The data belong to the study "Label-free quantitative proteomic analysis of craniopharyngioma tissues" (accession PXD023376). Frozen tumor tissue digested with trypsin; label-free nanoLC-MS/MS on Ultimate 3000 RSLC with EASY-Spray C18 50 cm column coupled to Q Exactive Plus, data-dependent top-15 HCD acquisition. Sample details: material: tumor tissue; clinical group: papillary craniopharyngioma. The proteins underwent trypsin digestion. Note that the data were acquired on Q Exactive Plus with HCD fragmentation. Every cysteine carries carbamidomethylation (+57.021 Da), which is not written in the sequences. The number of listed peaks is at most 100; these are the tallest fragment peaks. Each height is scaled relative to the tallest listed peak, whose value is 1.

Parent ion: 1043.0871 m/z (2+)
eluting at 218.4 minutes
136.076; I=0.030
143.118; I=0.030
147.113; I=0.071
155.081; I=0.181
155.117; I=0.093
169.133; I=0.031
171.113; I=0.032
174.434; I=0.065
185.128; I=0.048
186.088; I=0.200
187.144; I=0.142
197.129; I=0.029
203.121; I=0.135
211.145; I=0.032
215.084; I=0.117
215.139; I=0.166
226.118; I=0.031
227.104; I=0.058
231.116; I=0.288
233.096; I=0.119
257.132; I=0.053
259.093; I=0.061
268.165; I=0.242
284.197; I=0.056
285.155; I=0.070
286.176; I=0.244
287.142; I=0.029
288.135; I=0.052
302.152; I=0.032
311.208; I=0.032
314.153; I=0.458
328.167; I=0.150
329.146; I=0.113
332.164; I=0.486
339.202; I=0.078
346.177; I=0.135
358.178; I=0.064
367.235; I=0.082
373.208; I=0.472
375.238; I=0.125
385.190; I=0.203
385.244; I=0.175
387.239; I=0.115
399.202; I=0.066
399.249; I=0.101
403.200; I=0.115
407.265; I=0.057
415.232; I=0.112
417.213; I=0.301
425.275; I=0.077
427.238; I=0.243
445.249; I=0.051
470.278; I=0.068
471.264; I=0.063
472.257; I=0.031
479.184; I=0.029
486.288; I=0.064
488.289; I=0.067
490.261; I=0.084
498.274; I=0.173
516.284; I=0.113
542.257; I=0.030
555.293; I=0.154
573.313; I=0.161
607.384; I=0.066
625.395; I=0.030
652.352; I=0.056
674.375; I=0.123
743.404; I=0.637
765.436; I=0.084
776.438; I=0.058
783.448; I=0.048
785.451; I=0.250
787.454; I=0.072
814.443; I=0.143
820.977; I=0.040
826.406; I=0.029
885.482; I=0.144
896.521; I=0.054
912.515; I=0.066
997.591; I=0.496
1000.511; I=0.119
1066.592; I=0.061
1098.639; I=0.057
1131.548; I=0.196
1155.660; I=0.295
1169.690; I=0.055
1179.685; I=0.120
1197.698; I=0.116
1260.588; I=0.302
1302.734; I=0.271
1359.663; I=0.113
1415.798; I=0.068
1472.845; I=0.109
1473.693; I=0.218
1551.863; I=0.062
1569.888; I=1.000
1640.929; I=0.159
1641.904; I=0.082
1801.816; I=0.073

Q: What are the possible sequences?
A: VMTIAPGLFGTPLLTSLPEK (99%)

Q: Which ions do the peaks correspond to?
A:
| m/z | ion |
|---|---|
| 147.113 | y(1) |
| 373.208 | y(3) |
| 486.288 | y(4) |
| 573.313 | y(5) |
| 674.375 | y(6) |
| 787.454 | y(7) |
| 997.591 | y(9) |
| 1098.639 | y(10) |
| 1155.660 | y(11) |
| 1302.734 | y(12) |
| 1415.798 | y(13) |
| 1472.845 | y(14) |
| 1569.888 | y(15) |
| 785.451 | y(15)^2 |
| 1640.929 | y(16) |
| 820.977 | y(16)^2 |
| 231.116 | b(2) |
| 332.164 | b(3) |
| 445.249 | b(4) |
| 516.284 | b(5) |
| 783.448 | b(8) |
| 1551.863 | y(15)-18 |
| 776.438 | y(15)-18^2 |
| 314.153 | b(3)-18 |
| 427.238 | b(4)-18 |
| 498.274 | b(5)-18 |
| 652.352 | b(7)-18 |
| 765.436 | b(8)-18 |
| 912.515 | b(9)-18 |
| 203.121 | a(2) |
| 488.289 | a(5) |
| 143.118 | int. GL-28 |
| 155.081 | int. PG |
| 171.113 | int. GL |
| 185.128 | int. IA |
| 187.144 | int. TI-28 |
| 197.129 | int. TI-18 |
| 211.145 | int. PL |
| 215.084 | int. MT-18 |
| 215.139 | int. TI |
| 226.118 | int. APG |
| 227.104 | int. PE |
| 233.096 | int. MT |
| 268.165 | int. PGL |
| 286.176 | int. TIA |
| 328.167 | int. MTI-18 |
| 339.202 | int. IAPG |
| 346.177 | int. MTI |
| 403.200 | int. FGTP |
| 415.232 | int. PGLF |
| 417.213 | int. MTIA |
| 425.275 | int. TPLL |
| 472.257 | int. PGLFG |
| 625.395 | int. PLLTSL |
Probably co-isolated: GQVGGDVNVEMDAAPGVDLSR/2 at m/z 1043.50, with b(2) 186.088, b(3) 285.155, y(3) 375.238, y(4) 490.261, y(7) 743.404, y(8) 814.443, b(9) 826.406, y(9) 885.482, y(10) 1000.511, y(11) 1131.548, y(12) 1260.588, y(13) 1359.663, y(14) 1473.693